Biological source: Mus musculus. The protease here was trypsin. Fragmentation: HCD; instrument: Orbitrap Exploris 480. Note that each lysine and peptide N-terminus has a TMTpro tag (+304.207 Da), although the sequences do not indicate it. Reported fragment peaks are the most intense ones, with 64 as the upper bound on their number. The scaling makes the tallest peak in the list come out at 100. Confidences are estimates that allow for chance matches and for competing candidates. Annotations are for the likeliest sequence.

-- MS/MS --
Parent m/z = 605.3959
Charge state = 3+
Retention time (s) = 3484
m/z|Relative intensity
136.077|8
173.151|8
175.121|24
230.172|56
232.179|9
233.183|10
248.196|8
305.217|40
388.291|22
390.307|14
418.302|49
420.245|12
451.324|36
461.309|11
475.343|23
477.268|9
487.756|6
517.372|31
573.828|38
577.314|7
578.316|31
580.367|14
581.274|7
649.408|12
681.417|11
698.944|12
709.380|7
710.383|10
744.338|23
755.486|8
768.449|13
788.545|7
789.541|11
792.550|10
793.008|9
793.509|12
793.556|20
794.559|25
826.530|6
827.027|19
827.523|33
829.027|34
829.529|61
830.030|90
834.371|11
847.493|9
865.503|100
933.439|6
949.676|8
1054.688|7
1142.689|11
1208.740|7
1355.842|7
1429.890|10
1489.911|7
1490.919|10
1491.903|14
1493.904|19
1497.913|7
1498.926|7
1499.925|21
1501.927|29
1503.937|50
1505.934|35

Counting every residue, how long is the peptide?
Residue count: 8.

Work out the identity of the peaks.
whole tag = 305.217 | a1 = 390.307 | b1 = 418.302 | y1 = 451.324 | b3^2 = 475.343 | b2 = 517.372 | y2 = 580.367 | y6^2 = 649.408 | y3 = 681.417 | y7^2 = 698.944 | y4 = 768.449 | y5-18 = 847.493 | y5 = 865.503 | b3 = 949.676

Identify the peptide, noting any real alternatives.
LVKPSTEK (very strong)

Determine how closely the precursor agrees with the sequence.
Theory gives m/z 605.3904; the error is then +9.0 ppm.